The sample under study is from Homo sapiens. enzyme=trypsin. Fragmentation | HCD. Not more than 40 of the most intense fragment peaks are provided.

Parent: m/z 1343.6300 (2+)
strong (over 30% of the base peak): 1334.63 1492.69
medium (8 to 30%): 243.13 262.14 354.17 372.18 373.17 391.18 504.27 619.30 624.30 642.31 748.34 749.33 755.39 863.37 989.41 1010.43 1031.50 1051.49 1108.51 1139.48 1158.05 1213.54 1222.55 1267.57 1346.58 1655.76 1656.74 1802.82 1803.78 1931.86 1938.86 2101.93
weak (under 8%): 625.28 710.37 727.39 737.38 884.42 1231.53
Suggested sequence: ELEVNGIEFYPQKEFDEDLEDK
Probability correct: 0.99
Calculated mass: 2685.2334 Da | Mass error: +4.5 ppm | Share of listed intensity explained: 83% | Measured neutral mass: 2685.245 Da | Order not shown by the fragments: E1-L2, P11-Q12, D21-K22
What each peak is: y12 at 1492.69; p-18^2 at 1334.63; y15 at 1931.86; b3 at 372.18; y6 at 748.34; y13 at 1655.76; y4 at 504.27; y14 at 1802.82; y2 at 262.14; y17^2 at 1051.49; y18^2 at 1108.51; b6-18 at 624.30; b6 at 642.31; y9 at 1139.48; y19^2 at 1158.05; y8 at 1010.43; y5 at 619.30; y3-18 at 373.17; y3 at 391.18; y7 at 863.37; y10 at 1267.57; b3-18 at 354.17; b2 at 243.13; b9 at 1031.50; y20^2 at 1222.55; y20-18^2 at 1213.54; b7 at 755.39; b7-18 at 737.38; b6-17 at 625.28